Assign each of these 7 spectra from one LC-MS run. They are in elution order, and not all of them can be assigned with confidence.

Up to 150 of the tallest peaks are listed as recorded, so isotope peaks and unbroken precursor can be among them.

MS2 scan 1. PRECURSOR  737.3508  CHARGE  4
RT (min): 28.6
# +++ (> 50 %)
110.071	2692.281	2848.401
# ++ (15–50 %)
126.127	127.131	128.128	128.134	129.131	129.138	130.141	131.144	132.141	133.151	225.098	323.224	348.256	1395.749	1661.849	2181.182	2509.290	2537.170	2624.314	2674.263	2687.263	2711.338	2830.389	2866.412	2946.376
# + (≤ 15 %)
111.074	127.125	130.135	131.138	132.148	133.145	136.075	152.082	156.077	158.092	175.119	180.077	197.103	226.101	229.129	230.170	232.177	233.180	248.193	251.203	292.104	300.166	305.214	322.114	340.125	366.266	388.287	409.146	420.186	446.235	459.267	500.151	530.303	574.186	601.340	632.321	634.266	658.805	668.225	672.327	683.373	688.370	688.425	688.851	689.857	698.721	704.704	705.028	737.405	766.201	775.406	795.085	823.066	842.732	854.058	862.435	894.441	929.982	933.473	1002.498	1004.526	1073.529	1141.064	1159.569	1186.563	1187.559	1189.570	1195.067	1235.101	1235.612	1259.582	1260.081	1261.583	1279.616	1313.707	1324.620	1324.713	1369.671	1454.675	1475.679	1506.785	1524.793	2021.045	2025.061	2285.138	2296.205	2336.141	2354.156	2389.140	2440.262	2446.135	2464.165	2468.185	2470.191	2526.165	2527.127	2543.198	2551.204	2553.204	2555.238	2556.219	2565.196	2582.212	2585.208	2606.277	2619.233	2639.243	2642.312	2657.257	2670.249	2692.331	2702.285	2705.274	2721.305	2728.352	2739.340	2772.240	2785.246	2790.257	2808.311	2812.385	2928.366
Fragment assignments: 175.119 [y1 +R], 459.267 [y5], 530.303 [y6 +A], 601.340 [y7 +A], 688.370 [y8 +S], 775.406 [y9 +S], 862.435 [y10 +S], 933.473 [y11 +A], 158.092 [y1-NH3], 229.129 [y2-NH3], 300.166 [y3-NH3], 1002.498 [y12-H3PO4], 1073.529 [y13-H3PO4], 929.982 [y17-H3PO4++], 2946.376 [precursor], 110.071 [imm H], 305.214 [whole tag], 126.127 [tag reporter], 127.125 [tag reporter], 127.131 [tag reporter], 128.128 [tag reporter], 128.134 [tag reporter], 129.131 [tag reporter], 129.138 [tag reporter], 130.135 [tag reporter], 130.141 [tag reporter], 131.138 [tag reporter], 131.144 [tag reporter], 132.141 [tag reporter], 132.148 [tag reporter], 133.145 [tag reporter], 133.151 [tag reporter], 111.074 [imm H M+1]
What it could be:
1) (tmtpro)-HSDSGSDSK(tmtpro)HEAS(ph)ASSSAAAAAAR | 0.50
2) (tmtpro)-HS(ph)DSGSDSK(tmtpro)HEASASSSAAAAAAR | 0.15
3) (tmtpro)-HSDS(ph)GSDSK(tmtpro)HEASASSSAAAAAAR | 0.10
4) (tmtpro)-HSDSGS(ph)DSK(tmtpro)HEASASSSAAAAAAR | 0.05
The peaks do not settle the modification site.

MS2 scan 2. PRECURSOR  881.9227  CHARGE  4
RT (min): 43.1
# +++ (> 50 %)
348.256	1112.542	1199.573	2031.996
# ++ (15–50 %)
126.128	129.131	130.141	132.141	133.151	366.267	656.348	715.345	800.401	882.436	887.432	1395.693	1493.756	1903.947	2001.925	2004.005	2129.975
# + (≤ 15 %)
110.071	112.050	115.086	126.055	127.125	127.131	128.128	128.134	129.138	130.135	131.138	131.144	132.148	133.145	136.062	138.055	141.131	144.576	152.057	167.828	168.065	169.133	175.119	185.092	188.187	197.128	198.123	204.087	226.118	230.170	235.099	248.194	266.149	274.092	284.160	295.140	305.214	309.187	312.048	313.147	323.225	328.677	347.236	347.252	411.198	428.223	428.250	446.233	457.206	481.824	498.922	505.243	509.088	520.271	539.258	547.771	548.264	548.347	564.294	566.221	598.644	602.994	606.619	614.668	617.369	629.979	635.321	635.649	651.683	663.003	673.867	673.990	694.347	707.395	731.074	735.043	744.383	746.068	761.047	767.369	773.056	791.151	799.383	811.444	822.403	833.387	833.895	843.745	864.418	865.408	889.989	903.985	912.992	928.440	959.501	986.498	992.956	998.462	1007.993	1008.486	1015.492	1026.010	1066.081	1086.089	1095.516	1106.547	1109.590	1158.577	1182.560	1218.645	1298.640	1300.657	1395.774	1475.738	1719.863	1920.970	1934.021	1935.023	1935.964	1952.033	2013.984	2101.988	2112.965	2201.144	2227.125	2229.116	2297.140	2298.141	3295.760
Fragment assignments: 175.119 [y1 +R], 656.348 [y5], 328.677 [y5++], 800.401 [y7 +GS], 887.432 [y8 +S], 1015.492 [y9 +Q], 1112.542 [y10 +P], 1199.573 [y11 +S], 1298.640 [y12 +V], 1395.693 [y13 +P], 548.347 [b2 +(tmtpro)-SR], 715.345 [b3 +S(ph)], 2001.925 [b14], 2129.975 [b15 +Q], 998.462 [y9-NH3], 1095.516 [y10-NH3], 547.771 [y10-H2O++], 548.264 [y10-NH3++], 617.369 [b3-H3PO4], 309.187 [b3-H3PO4++], 505.243 [b6-H3PO4++], 1493.756 [b10-H3PO4], 1903.947 [b14-H3PO4], 992.956 [b14-NH3++], 2031.996 [b15-H3PO4], 2112.965 [b15-NH3], 2101.988 [a15], 169.133 [internal PV-CO], 185.092 [internal SP], 197.128 [internal PV], 198.123 [internal PQ-CO], 226.118 [internal PQ], 266.149 [internal PVS-H2O], 284.160 [internal PVS], 295.140 [internal SPQ-H2O], 313.147 [internal SPQ], 411.198 [internal PQGQ], 457.206 [internal PQSGS], 539.258 [internal PQGQQ], 305.214 [whole tag], 126.128 [tag reporter], 127.125 [tag reporter], 127.131 [tag reporter], 128.128 [tag reporter], 128.134 [tag reporter], 129.131 [tag reporter], 129.138 [tag reporter], 130.135 [tag reporter], 130.141 [tag reporter], 131.138 [tag reporter], 131.144 [tag reporter], 132.141 [tag reporter], 132.148 [tag reporter], 133.145 [tag reporter], 133.151 [tag reporter]
What it could be:
1) (tmtpro)-SRS(ph)PS(ph)QQRLSPQGQQPVSPQSGSPQQQR | 0.50
2) (tmtpro)-SRS(ph)PSQQRLS(ph)PQGQQPVSPQSGSPQQQR | 0.45
The peaks do not settle the modification site.

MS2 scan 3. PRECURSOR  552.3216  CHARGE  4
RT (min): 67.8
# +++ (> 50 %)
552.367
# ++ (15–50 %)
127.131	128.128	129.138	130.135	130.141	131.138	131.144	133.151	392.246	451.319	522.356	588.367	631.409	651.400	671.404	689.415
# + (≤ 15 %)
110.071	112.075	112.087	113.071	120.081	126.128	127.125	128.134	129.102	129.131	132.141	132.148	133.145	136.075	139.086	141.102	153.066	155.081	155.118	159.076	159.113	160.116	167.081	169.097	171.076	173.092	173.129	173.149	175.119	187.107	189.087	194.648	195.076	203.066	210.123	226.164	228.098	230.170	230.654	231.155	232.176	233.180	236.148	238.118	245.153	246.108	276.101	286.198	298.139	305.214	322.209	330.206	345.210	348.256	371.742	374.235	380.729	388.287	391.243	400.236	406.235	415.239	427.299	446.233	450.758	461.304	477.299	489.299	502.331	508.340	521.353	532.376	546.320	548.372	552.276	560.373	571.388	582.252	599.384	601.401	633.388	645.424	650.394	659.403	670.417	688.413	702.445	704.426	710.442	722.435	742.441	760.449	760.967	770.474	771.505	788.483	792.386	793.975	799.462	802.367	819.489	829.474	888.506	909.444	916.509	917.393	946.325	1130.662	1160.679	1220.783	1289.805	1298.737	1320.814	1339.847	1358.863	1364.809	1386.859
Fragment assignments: 451.319 [y1 +K(tmtpro)], 226.164 [y1++], 522.356 [y2 +A], 651.400 [y3 +E], 722.435 [y4 +A], 819.489 [y5 +P], 392.246 [b1 +(tmtpro)-S], 489.299 [b2 +P], 588.367 [b3 +V], 689.415 [b4 +T], 788.483 [b5 +V], 1220.783 [b6 +K(tmtpro)], 633.388 [y3-H2O], 704.426 [y4-H2O], 888.506 [y6-H3PO4], 1320.814 [y7-H3PO4], 710.442 [y8-H3PO4++], 760.967 [y9-H3PO4++], 671.404 [b4-H2O], 770.474 [b5-H2O], 1289.805 [b7-H3PO4], 1386.859 [b8-H3PO4], 793.975 [b10-H3PO4++], 461.304 [a2], 560.373 [a3], 141.102 [internal PA-CO], 169.097 [internal PA], 298.139 [internal PAE], 532.376 [internal VK(tmtpro)], 305.214 [whole tag], 126.128 [tag reporter], 127.125 [tag reporter], 127.131 [tag reporter], 128.128 [tag reporter], 128.134 [tag reporter], 129.131 [tag reporter], 129.138 [tag reporter], 130.135 [tag reporter], 130.141 [tag reporter], 131.138 [tag reporter], 131.144 [tag reporter], 132.141 [tag reporter], 132.148 [tag reporter], 133.145 [tag reporter], 133.151 [tag reporter]
What it could be:
1) (tmtpro)-SPVTVK(tmtpro)S(ph)PAEAK(tmtpro) | 0.99

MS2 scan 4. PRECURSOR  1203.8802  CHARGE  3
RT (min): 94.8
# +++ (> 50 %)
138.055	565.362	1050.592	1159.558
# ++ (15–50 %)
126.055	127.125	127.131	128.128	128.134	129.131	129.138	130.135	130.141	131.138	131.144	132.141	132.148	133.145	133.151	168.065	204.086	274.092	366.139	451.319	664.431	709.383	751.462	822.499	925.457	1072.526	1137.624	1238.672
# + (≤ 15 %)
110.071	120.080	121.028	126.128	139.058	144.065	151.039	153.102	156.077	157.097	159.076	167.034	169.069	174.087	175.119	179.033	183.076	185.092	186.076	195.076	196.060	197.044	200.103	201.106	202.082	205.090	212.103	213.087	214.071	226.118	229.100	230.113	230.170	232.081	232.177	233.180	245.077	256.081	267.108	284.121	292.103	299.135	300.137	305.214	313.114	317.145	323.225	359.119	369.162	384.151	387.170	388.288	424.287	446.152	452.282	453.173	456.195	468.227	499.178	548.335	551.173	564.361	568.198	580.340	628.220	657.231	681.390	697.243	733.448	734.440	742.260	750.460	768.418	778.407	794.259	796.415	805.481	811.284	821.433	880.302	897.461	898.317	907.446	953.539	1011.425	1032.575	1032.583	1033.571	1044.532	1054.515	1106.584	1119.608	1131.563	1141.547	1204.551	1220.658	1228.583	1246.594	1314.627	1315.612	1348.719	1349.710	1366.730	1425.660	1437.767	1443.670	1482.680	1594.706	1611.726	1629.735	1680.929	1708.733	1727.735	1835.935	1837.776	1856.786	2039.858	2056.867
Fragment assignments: 451.319 [y1 +K(tmtpro)], 565.362 [y2 +N], 664.431 [y3 +V], 751.462 [y4 +S], 822.499 [y5 +A], 953.539 [y6 +M], 1050.592 [y7 +P], 1137.624 [y8 +S], 1238.672 [y9 +T], 1366.730 [y10 +Q], 1437.767 [y11 +A], 452.282 [b1 +(tmtpro)-F], 580.340 [b2 +Q], 709.383 [b3 +E], 796.415 [b4 +S], 925.457 [b5 +E], 1072.526 [b6 +F], 1159.558 [b7 +S], 1246.594 [b8 +S], 548.335 [y2-NH3], 733.448 [y4-H2O], 734.440 [y4-NH3], 1032.583 [y7-H2O], 1033.571 [y7-NH3], 1119.608 [y8-H2O], 1220.658 [y9-H2O], 1348.719 [y10-H2O], 1349.710 [y10-NH3], 778.407 [b4-H2O], 907.446 [b5-H2O], 1054.515 [b6-H2O], 1141.547 [b7-H2O], 1228.583 [b8-H2O], 1315.612 [b9-H3PO4], 1443.670 [b10-H3PO4], 1629.735 [b12-H3PO4], 424.287 [a1], 681.390 [a3], 768.418 [a4], 897.461 [a5], 1044.532 [a6], 1131.563 [a7], 157.097 [internal SP-CO], 159.076 [internal SA], 174.087 [internal NS-CO], 185.092 [internal SP], 200.103 [internal AQ], 201.106 [internal PM-CO], 202.082 [internal NS], 212.103 [internal QT-H2O], 229.100 [internal PM], 230.113 [internal QT], 245.077 [internal ED], 299.135 [internal QTS-H2O], 300.137 [internal PMA], 317.145 [internal QTS], 359.119 [internal DEN], 387.170 [internal SPMA], 446.152 [internal DENS], 120.080 [imm F], 305.214 [whole tag], 126.128 [tag reporter], 127.125 [tag reporter], 127.131 [tag reporter], 128.128 [tag reporter], 128.134 [tag reporter], 129.131 [tag reporter], 129.138 [tag reporter], 130.135 [tag reporter], 130.141 [tag reporter], 131.138 [tag reporter], 131.144 [tag reporter], 132.141 [tag reporter], 132.148 [tag reporter], 133.145 [tag reporter], 133.151 [tag reporter]
What it could be:
1) (tmtpro)-FQESEFSSS(ph)QGEDENSAQTSPMASVNK(tmtpro) | 0.85
2) (tmtpro)-FQESEFSSSQGEDENS(ph)AQTSPMASVNK(tmtpro) | 0.10
The peaks do not settle the modification site.

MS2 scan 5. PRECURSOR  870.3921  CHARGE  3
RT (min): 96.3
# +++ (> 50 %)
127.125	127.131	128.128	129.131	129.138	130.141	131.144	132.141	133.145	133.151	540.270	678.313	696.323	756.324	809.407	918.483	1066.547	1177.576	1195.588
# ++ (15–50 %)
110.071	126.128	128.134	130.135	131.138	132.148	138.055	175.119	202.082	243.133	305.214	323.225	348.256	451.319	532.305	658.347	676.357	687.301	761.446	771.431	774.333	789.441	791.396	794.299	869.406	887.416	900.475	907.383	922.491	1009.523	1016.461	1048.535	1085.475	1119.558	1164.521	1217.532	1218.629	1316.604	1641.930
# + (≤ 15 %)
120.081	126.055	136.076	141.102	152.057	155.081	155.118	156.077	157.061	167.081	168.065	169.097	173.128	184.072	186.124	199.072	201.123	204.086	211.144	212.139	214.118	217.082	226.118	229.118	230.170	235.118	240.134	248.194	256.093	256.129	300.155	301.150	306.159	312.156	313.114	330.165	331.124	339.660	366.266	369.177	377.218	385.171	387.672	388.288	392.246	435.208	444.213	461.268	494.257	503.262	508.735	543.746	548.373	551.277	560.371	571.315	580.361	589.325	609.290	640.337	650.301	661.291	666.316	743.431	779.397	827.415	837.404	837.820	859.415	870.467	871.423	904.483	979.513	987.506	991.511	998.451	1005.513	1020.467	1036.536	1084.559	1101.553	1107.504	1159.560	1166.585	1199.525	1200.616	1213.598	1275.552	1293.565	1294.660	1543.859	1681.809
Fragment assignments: 175.119 [y1 +R], 306.159 [y2 +M], 540.270 [y4 +PH], 794.299 [y6 +SS(ph)], 907.383 [y7 +I], 1020.467 [y8 +I], 1107.504 [y9 +S], 1164.521 [y10 +G], 1293.565 [y11 +E], 392.246 [b1 +(tmtpro)-S], 687.301 [b4 +S(ph)AG], 774.333 [b5 +S], 887.416 [b6 +L], 1016.461 [b7 +E], 1217.532 [b9 +SN], 1316.604 [b10 +V], 609.290 [y5-H3PO4], 696.323 [y6-H3PO4], 809.407 [y7-H3PO4], 922.491 [y8-H3PO4], 1009.523 [y9-H3PO4], 1066.547 [y10-H3PO4], 1195.588 [y11-H3PO4], 1275.552 [y11-H2O], 1294.660 [y12-H3PO4], 461.268 [b2-H3PO4], 532.305 [b3-H3PO4], 589.325 [b4-H3PO4], 676.357 [b5-H3PO4], 756.324 [b5-H2O], 789.441 [b6-H3PO4], 918.483 [b7-H3PO4], 998.451 [b7-H2O], 1005.513 [b8-H3PO4], 1085.475 [b8-H2O], 1119.558 [b9-H3PO4], 1199.525 [b9-H2O], 1218.629 [b10-H3PO4], 173.128 [internal SL-CO], 184.072 [internal SN-H2O], 186.124 [internal NV-CO], 199.072 [internal ES-H2O], 201.123 [internal SL], 202.082 [internal SN], 214.118 [internal NV], 217.082 [internal ES], 229.118 [internal VE], 235.118 [internal PH], 243.133 [internal LE], 301.150 [internal SNV], 312.156 [internal SLE-H2O], 313.114 [internal ESN-H2O], 330.165 [internal SLE], 331.124 [internal ESN], 110.071 [imm H], 305.214 [whole tag], 126.128 [tag reporter], 127.125 [tag reporter], 127.131 [tag reporter], 128.128 [tag reporter], 128.134 [tag reporter], 129.131 [tag reporter], 129.138 [tag reporter], 130.135 [tag reporter], 130.141 [tag reporter], 131.138 [tag reporter], 131.144 [tag reporter], 132.141 [tag reporter], 132.148 [tag reporter], 133.145 [tag reporter], 133.151 [tag reporter]
What it could be:
1) (tmtpro)-SS(ph)AGSLESNVEGSIISS(ph)PHMR | 0.90
2) (tmtpro)-S(ph)SAGSLESNVEGSIISS(ph)PHMR | 0.10
The peaks do not settle the modification site.

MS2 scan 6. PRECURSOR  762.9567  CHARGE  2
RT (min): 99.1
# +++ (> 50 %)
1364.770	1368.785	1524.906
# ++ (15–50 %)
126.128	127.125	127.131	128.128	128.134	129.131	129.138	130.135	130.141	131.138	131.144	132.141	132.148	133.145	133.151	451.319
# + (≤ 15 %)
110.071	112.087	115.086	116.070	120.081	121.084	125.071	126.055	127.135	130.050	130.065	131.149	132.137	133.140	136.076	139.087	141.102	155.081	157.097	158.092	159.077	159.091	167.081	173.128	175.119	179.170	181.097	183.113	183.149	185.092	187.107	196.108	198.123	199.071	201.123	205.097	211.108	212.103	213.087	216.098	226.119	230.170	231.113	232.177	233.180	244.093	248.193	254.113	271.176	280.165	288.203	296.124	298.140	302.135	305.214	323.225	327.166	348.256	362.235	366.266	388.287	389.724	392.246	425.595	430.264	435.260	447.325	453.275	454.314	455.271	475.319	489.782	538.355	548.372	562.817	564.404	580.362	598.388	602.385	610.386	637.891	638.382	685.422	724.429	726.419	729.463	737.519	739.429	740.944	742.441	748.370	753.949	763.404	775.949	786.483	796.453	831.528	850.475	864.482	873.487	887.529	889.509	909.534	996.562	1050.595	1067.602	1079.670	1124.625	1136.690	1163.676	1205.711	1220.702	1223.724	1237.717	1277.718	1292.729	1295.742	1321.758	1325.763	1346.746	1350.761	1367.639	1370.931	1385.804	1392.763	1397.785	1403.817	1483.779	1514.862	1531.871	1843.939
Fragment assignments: 175.119 [y1 +R], 288.203 [y2 +L], 729.463 [y7], 786.483 [y8 +G], 887.529 [y9 +T], 1050.595 [y10 +Y], 1163.676 [y11 +I], 362.235 [b1 +(tmtpro)-G], 475.319 [b2 +I], 638.382 [b3 +Y], 739.429 [b4 +T], 796.453 [b5 +G], 909.534 [b6 +L], 996.562 [b7 +S], 1067.602 [b8 +A], 1124.625 [b9 +G], 1237.717 [b10 +L], 158.092 [y1-NH3], 271.176 [y2-NH3], 435.260 [y9-H2O++], 447.325 [a2], 610.386 [a3], 753.949 [precursor-H2O++], 1524.906 [precursor], 112.087 [imm R-NH3], 136.076 [imm Y], 305.214 [whole tag], 126.128 [tag reporter], 127.125 [tag reporter], 127.131 [tag reporter], 127.135 [tag reporter], 128.128 [tag reporter], 128.134 [tag reporter], 129.131 [tag reporter], 129.138 [tag reporter], 130.135 [tag reporter], 130.141 [tag reporter], 131.138 [tag reporter], 131.144 [tag reporter], 131.149 [tag reporter], 132.137 [tag reporter], 132.141 [tag reporter], 132.148 [tag reporter], 133.140 [tag reporter], 133.145 [tag reporter], 133.151 [tag reporter]
What it could be:
1) (tmtpro)-GIYTGLSAGLLR | 0.90

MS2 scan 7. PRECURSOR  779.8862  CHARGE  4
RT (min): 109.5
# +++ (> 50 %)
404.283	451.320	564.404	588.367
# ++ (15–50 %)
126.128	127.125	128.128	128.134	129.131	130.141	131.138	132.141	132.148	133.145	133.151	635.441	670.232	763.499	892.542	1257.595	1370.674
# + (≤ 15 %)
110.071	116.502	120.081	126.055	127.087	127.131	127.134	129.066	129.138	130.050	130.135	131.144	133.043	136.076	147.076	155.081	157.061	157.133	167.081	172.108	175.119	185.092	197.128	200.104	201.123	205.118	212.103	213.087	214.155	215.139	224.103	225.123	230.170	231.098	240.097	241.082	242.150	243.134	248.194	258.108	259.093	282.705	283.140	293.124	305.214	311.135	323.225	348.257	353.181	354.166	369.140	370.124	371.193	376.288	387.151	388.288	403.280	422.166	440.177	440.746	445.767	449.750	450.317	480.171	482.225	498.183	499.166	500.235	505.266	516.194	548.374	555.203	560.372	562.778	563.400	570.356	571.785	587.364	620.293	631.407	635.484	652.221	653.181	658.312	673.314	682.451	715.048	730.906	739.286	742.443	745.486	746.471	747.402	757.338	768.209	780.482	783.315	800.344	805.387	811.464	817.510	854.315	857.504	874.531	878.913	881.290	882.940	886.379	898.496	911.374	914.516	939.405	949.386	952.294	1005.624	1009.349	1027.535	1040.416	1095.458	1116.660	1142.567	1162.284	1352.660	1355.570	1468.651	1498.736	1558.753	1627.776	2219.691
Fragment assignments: 451.320 [y1 +K(tmtpro)], 564.404 [y2 +I], 282.705 [y2++], 635.441 [y3 +A], 763.499 [y4 +Q], 892.542 [y5 +E], 1005.624 [y6 +L], 404.283 [b1 +(tmtpro)-V], 588.367 [b3 +PS], 742.443 [b5 +PG], 1355.570 [b10], 1468.651 [b11 +L], 745.486 [y4-H2O], 746.471 [y4-NH3], 874.531 [y5-H2O], 1116.660 [y7-NH3], 570.356 [b3-H2O], 811.464 [b6-H3PO4], 898.496 [b7-H3PO4], 1027.535 [b8-H3PO4], 1142.567 [b9-H3PO4], 1257.595 [b10-H3PO4], 1370.674 [b11-H3PO4], 1498.736 [b12-H3PO4], 1627.776 [b13-H3PO4], 376.288 [a1], 560.372 [a3], 1558.753 [precursor++], 127.087 [internal PG-CO], 155.081 [internal PG], 167.081 [internal PS-H2O], 172.108 [internal QA-CO], 185.092 [internal PS], 200.104 [internal QA], 214.155 [internal LQ-CO], 215.139 [internal LE-CO], 225.123 [internal LE-H2O], 231.098 [internal EE-CO], 240.097 [internal QE-H2O], 241.082 [internal EE-H2O], 242.150 [internal LQ], 243.134 [internal LE], 258.108 [internal QE], 259.093 [internal EE], 353.181 [internal LQE-H2O], 369.140 [internal QEE-H2O], 371.193 [internal LQE], 387.151 [internal QEE], 500.235 [internal LQEE], 516.194 [internal QEEE], 653.181 [internal PGS(ph)SED], 305.214 [whole tag], 126.128 [tag reporter], 127.125 [tag reporter], 127.131 [tag reporter], 127.134 [tag reporter], 128.128 [tag reporter], 128.134 [tag reporter], 129.131 [tag reporter], 129.138 [tag reporter], 130.135 [tag reporter], 130.141 [tag reporter], 131.138 [tag reporter], 131.144 [tag reporter], 132.141 [tag reporter], 132.148 [tag reporter], 133.145 [tag reporter], 133.151 [tag reporter]
What it could be:
1) (tmtpro)-VPSPGS(ph)SEDDLQEEEQLEQAIK(tmtpro) | 0.70
2) (tmtpro)-VPSPGSS(ph)EDDLQEEEQLEQAIK(tmtpro) | 0.30
The peaks do not settle the modification site.

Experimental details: The biological source of the sample is Rattus norvegicus. Sample conditions: material: hippocampus; time: aged (70 weeks old at start); extract: phosphopeptide enrichment; tmt mix: ethanol gavage and water gavage rats; fraction: 5. Digest: trypsin. Mass spectrometer: Q Exactive HF.